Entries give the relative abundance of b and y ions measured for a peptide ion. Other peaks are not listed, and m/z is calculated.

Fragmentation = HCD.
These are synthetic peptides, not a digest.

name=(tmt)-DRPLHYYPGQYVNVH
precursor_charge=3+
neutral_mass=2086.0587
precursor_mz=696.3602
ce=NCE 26
| m/z (Th) | int | ion |
| :-: | :-: | :-: |
| 156.077 | 100 | y1 |
| 255.145 | 19 | y2 |
| 345.197 | 4 | b1 |
| 369.188 | 14 | y3 |
| 424.751 | 5 | b5²⁺ |
| 457.230 | 6 | y8²⁺ |
| 468.257 | 5 | y4 |
| 506.282 | 12 | b6²⁺ |
| 538.762 | 2 | y9²⁺ |
| 587.814 | 30 | b7²⁺ |
| 631.320 | 3 | y5 |
| 664.851 | 5 | b9²⁺ |
| 728.880 | 44 | b10²⁺ |
| 810.412 | 44 | b11²⁺ |
| 848.494 | 2 | b5 |
| 859.946 | 38 | b12²⁺ |
| 913.453 | 9 | y8 |
| 916.968 | 99 | b13²⁺ |
| 966.502 | 71 | b14²⁺ |
| 1011.557 | 2 | b6 |
| 1076.516 | 2 | y9 |
| 1174.621 | 7 | b7 |

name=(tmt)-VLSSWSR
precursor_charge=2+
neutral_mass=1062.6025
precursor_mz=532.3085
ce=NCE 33
| m/z (Th) | int | ion |
| :-: | :-: | :-: |
| 175.119 | 100 | y1 |
| 262.151 | 9 | y2 |
| 329.239 | 73 | b1 |
| 442.323 | 36 | b2 |
| 448.230 | 4 | y3 |
| 529.355 | 22 | b3 |
| 535.262 | 7 | y4 |
| 616.387 | 79 | b4 |
| 622.294 | 30 | y5 |
| 735.378 | 71 | y6 |
| 802.466 | 41 | b5 |
| 889.498 | 38 | b6 |

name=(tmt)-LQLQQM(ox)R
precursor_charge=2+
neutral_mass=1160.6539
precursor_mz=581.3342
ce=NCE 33
| m/z (Th) | int | ion |
| :-: | :-: | :-: |
| 175.119 | 100 | y1 |
| 322.154 | 6 | y2 |
| 343.254 | 86 | b1 |
| 450.213 | 5 | y3 |
| 471.313 | 62 | b2 |
| 578.271 | 9 | y4 |
| 584.397 | 59 | b3 |
| 691.356 | 9 | y5 |
| 712.456 | 53 | b4 |
| 819.414 | 20 | y6 |
| 840.514 | 36 | b5 |
| 987.549 | 9 | b6 |

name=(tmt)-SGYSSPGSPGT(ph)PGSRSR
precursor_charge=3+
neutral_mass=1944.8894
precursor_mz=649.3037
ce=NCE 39
| m/z (Th) | int | ion |
| :-: | :-: | :-: |
| 175.119 | 7 | y1 |
| 209.630 | 1 | y3²⁺ |
| 253.146 | 2 | y4²⁺ |
| 262.151 | 3 | y2 |
| 317.202 | 3 | b1 |
| 330.183 | 100 | y6²⁺ |
| 374.224 | 3 | b2 |
| 497.727 | 5 | y9²⁺ |
| 537.287 | 8 | b3 |
| 562.306 | 2 | y5 |
| 624.319 | 12 | b4 |
| 659.358 | 7 | y6 |
| 711.351 | 28 | b5 |
| 865.425 | 9 | b7 |
| 952.457 | 14 | b8 |

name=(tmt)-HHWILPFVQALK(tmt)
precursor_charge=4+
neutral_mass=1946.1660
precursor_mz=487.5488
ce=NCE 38
| m/z (Th) | int | ion |
| :-: | :-: | :-: |
| 245.184 | 5 | y2²⁺ |
| 252.648 | 8 | b2²⁺ |
| 345.687 | 100 | b3²⁺ |
| 367.229 | 12 | b1 |
| 376.276 | 89 | y1 |
| 402.229 | 82 | b4²⁺ |
| 458.771 | 79 | b5²⁺ |
| 489.360 | 44 | y2 |
| 504.288 | 31 | b2 |
| 507.298 | 18 | b6²⁺ |
| 560.397 | 34 | y3 |
| 580.832 | 9 | b7²⁺ |
| 688.456 | 6 | y4 |
| 690.367 | 10 | b3 |
| 803.451 | 13 | b4 |
| 916.535 | 16 | b5 |

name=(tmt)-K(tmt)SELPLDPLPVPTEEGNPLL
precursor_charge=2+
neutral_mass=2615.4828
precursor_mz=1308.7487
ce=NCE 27
| m/z (Th) | int | ion |
| :-: | :-: | :-: |
| 245.186 | 2 | y2 |
| 342.239 | 29 | y3 |
| 456.282 | 5 | y4 |
| 513.303 | 1 | y5 |
| 587.428 | 8 | b1 |
| 642.346 | 3 | y6 |
| 674.460 | 2 | b2 |
| 771.388 | 3 | y7 |
| 774.974 | 3 | b10²⁺ |
| 803.503 | 9 | b3 |
| 824.508 | 22 | b11²⁺ |
| 916.587 | 32 | b4 |
| 923.558 | 2 | b13²⁺ |
| 969.489 | 68 | y9 |
| 988.079 | 5 | b14²⁺ |
| 1052.601 | 11 | b15²⁺ |
| 1068.557 | 1 | y10 |
| 1081.111 | 4 | b16²⁺ |
| 1126.724 | 12 | b6 |
| 1138.133 | 45 | b17²⁺ |
| 1165.610 | 29 | y11 |
| 1186.659 | 4 | b18²⁺ |
| 1241.751 | 100 | b7 |
| 1243.201 | 14 | b19²⁺ |
| 1278.694 | 1 | y12 |
| 1338.803 | 1 | b8 |
| 1375.747 | 30 | y13 |
| 1451.887 | 22 | b9 |
| 1490.774 | 2 | y14 |
| 1648.009 | 17 | b11 |
| 1700.911 | 2 | y16 |

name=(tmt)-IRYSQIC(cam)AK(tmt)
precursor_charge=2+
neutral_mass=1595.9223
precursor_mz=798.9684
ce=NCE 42
| m/z (Th) | int | ion |
| :-: | :-: | :-: |
| 343.254 | 46 | b1 |
| 376.276 | 100 | y1 |
| 447.313 | 40 | y2 |
| 499.355 | 41 | b2 |
| 607.344 | 58 | y3 |
| 720.428 | 30 | y4 |
| 749.451 | 19 | b4 |
| 877.509 | 14 | b5 |
| 935.518 | 28 | y6 |
| 1098.582 | 20 | y7 |

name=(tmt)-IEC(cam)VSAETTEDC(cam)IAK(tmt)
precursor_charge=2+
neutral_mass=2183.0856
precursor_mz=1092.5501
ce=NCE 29
| m/z (Th) | int | ion |
| :-: | :-: | :-: |
| 343.254 | 49 | b1 |
| 376.276 | 66 | y1 |
| 447.313 | 46 | y2 |
| 472.297 | 48 | b2 |
| 560.397 | 9 | y3 |
| 632.328 | 34 | b3 |
| 720.428 | 100 | y4 |
| 731.396 | 62 | b4 |
| 818.428 | 32 | b5 |
| 835.455 | 28 | y5 |
| 889.465 | 43 | b6 |
| 964.497 | 8 | y6 |
| 1018.508 | 58 | b7 |
| 1065.545 | 14 | y7 |
| 1119.555 | 15 | b8 |
| 1166.592 | 48 | y8 |
| 1295.635 | 31 | y9 |
| 1349.646 | 13 | b10 |
| 1366.672 | 25 | y10 |
| 1453.704 | 60 | y11 |
| 1464.673 | 80 | b11 |
| 1712.803 | 26 | y13 |
| 1737.787 | 26 | b13 |
| 1808.824 | 24 | b14 |
| 1841.846 | 34 | y14 |

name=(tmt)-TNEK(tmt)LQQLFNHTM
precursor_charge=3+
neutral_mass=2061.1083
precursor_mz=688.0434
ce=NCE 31
| m/z (Th) | int | ion |
| :-: | :-: | :-: |
| 150.058 | 3 | y1 |
| 251.106 | 16 | y2 |
| 331.218 | 2 | b1 |
| 388.165 | 14 | y3 |
| 445.261 | 1 | b2 |
| 466.284 | 10 | b4²⁺ |
| 502.208 | 7 | y4 |
| 522.826 | 12 | b5²⁺ |
| 574.303 | 3 | b3 |
| 586.856 | 19 | b6²⁺ |
| 649.276 | 3 | y5 |
| 650.885 | 43 | b7²⁺ |
| 707.427 | 56 | b8²⁺ |
| 780.961 | 43 | b9²⁺ |
| 837.983 | 100 | b10²⁺ |
| 866.456 | 2 | y12²⁺ |
| 906.512 | 7 | b11²⁺ |

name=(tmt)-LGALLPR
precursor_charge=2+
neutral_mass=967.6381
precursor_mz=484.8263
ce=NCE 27
| m/z (Th) | int | ion |
| :-: | :-: | :-: |
| 175.119 | 35 | y1 |
| 272.172 | 24 | y2 |
| 343.254 | 44 | b1 |
| 385.256 | 4 | y3 |
| 400.276 | 5 | b2 |
| 471.313 | 19 | b3 |
| 498.340 | 9 | y4 |
| 569.377 | 6 | y5 |
| 584.397 | 46 | b4 |
| 626.398 | 44 | y6 |
| 697.481 | 100 | b5 |
| 794.534 | 8 | b6 |

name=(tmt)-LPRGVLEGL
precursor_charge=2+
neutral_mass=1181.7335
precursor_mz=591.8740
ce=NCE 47
| m/z (Th) | int | ion |
| :-: | :-: | :-: |
| 132.102 | 35 | y1 |
| 189.123 | 24 | y2 |
| 318.166 | 3 | y3 |
| 327.218 | 16 | b4²⁺ |
| 343.254 | 100 | b1 |
| 376.753 | 8 | b5²⁺ |
| 433.295 | 5 | b6²⁺ |
| 440.307 | 3 | b2 |
| 497.816 | 7 | b7²⁺ |
| 526.327 | 2 | b8²⁺ |
| 596.408 | 2 | b3 |
| 653.430 | 2 | b4 |
| 743.441 | 2 | y7 |
| 752.498 | 3 | b5 |
| 840.494 | 19 | y8 |

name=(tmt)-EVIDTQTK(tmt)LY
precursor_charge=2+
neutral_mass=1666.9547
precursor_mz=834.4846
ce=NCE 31
| m/z (Th) | int | ion |
| :-: | :-: | :-: |
| 359.213 | 51 | b1 |
| 458.281 | 47 | b2 |
| 571.365 | 29 | b3 |
| 652.423 | 15 | y3 |
| 686.392 | 100 | b4 |
| 687.406 | 95 | b8²⁺ |
| 743.948 | 96 | b9²⁺ |
| 753.471 | 33 | y4 |
| 787.440 | 13 | b5 |
| 881.529 | 17 | y5 |
| 915.498 | 20 | b6 |
| 982.577 | 85 | y6 |
| 1016.546 | 17 | b7 |
| 1097.604 | 48 | y7 |
| 1210.688 | 42 | y8 |
| 1309.756 | 37 | y9 |

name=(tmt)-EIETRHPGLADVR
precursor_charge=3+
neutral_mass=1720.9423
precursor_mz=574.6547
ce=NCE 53
| m/z (Th) | int | ion |
| :-: | :-: | :-: |
| 175.119 | 77 | y1 |
| 274.187 | 100 | y2 |
| 359.213 | 38 | b1 |
| 389.214 | 1 | y3 |
| 429.748 | 5 | b5²⁺ |
| 472.297 | 14 | b2 |
| 498.277 | 4 | b6²⁺ |
| 575.314 | 2 | b8²⁺ |
| 601.339 | 12 | b3 |
| 630.357 | 3 | y6 |
| 702.387 | 4 | b4 |
| 727.410 | 4 | y7 |

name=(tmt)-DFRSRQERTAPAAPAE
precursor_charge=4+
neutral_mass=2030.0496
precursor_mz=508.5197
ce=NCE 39
| m/z (Th) | int | ion |
| :-: | :-: | :-: |
| 148.060 | 59 | y1 |
| 219.098 | 14 | y2 |
| 316.150 | 22 | y3 |
| 324.687 | 2 | b3²⁺ |
| 345.197 | 60 | b1 |
| 435.572 | 3 | b8³⁺ |
| 446.254 | 3 | b5²⁺ |
| 469.255 | 2 | b9³⁺ |
| 492.266 | 2 | b2 |
| 492.934 | 9 | b10³⁺ |
| 510.283 | 4 | b6²⁺ |
| 513.938 | 3 | y14³⁺ |
| 525.285 | 24 | b11³⁺ |
| 548.964 | 100 | b12³⁺ |
| 572.643 | 79 | b13³⁺ |
| 574.804 | 4 | b7²⁺ |
| 604.994 | 13 | b14³⁺ |
| 628.673 | 4 | b15³⁺ |
| 648.367 | 1 | b3 |
| 652.855 | 2 | b8²⁺ |
| 735.399 | 2 | b4 |
| 738.897 | 1 | b10²⁺ |
| 770.403 | 1 | y14²⁺ |
| 787.423 | 3 | b11²⁺ |
| 822.942 | 10 | b12²⁺ |
| 858.461 | 5 | b13²⁺ |